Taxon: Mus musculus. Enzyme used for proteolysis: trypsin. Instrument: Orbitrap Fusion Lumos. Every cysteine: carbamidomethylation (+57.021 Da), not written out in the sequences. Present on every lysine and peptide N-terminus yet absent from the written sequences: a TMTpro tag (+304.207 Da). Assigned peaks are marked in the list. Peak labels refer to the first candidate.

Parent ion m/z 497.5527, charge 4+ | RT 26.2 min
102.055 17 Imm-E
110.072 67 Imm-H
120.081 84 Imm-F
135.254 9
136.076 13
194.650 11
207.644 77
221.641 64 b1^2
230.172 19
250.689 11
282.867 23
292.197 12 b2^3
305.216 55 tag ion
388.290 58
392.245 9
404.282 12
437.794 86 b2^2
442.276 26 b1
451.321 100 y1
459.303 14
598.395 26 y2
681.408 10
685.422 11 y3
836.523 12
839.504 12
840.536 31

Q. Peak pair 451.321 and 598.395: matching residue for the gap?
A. The difference is 147.074, which corresponds to phenylalanine (F), residue mass 147.068.

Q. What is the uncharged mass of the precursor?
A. It is 1986.182 Da, since (m/z − 1.00728) × 4 gives that value.

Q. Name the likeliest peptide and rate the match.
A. HKLEEGSFK, 98%

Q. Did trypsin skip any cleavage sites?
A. 1 missed, following K2.